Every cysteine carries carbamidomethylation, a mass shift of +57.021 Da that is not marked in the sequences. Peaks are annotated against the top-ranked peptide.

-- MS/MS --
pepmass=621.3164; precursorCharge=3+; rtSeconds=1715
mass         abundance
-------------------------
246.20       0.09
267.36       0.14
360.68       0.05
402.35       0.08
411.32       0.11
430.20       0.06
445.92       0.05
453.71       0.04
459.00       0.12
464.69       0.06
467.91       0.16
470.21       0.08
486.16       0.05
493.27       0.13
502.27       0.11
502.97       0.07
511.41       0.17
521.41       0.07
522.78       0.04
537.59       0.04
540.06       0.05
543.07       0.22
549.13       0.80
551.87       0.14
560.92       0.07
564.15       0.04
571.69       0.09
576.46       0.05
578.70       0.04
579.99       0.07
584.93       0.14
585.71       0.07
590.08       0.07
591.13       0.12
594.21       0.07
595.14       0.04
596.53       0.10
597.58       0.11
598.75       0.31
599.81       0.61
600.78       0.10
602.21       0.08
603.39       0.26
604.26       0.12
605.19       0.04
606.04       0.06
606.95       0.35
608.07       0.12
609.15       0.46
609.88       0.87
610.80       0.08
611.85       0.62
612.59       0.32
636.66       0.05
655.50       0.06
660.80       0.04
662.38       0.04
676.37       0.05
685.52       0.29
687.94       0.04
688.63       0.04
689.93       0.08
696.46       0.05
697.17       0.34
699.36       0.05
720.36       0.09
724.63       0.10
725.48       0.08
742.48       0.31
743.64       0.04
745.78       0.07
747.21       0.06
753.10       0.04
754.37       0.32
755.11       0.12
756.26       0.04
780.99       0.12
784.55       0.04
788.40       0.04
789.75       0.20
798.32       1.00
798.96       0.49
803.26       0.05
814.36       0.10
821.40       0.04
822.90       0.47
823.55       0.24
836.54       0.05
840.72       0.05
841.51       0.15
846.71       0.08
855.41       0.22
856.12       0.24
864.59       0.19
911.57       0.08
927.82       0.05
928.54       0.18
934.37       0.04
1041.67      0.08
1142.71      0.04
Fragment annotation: 267.36 y2; 493.27 y4; 655.50 y5; 742.48 y6; 841.51 y7; 928.54 y8; 1041.67 y9; 521.41 y9^2; 1142.71 y10; 571.69 y10^2; 697.17 y12^2; 754.37 y13^2; 822.90 y14^2; 549.13 y14^3; 470.21 b4; 720.36 b6; 821.40 b7; 411.32 b7^2; 934.37 b8; 467.91 b8^2; 511.41 b9^2; 560.92 b10^2; 685.52 b12^2; 798.32 b14^2; 855.41 b15^2; 502.27 b9-H2O^2; 551.87 b10-H2O^2; 743.64 y6 M+1
Putative peptide: GCHDHLTLSVSR[Label:13C(6)]PENK[Label:13C(6)], probability 0.99
PTMs: a heavy SILAC label on R12 and a heavy SILAC label on K16; Elemental formula: C64[13C]12H124N26O26S; Calculated monoisotopic mass: 1860.9303 Da; Share of listed intensity explained: 38%; Backbone bonds with an ion: 12 of 15; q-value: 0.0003; From protein: PDZ and LIM domain protein 4 (Pdlim4, P70271); Position in protein: 71-86; Protein's organism: Mus musculus; Neutral mass: 1860.927 Da; Residues whose order the peaks leave open: G1-C2, H5-L6, P13-E14

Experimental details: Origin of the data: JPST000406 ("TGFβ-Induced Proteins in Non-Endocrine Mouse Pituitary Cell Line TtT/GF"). Derived from Mus musculus. Experimental condition: strain: TtT/GF; material: cultured cells; silac mix: vehicle (light) and TGFβ (heavy); fraction: fraction 16. The proteins underwent trypsin digestion. Instrument for these spectra: LTQ Orbitrap. Fragment m/z values are accurate only to about 0.5.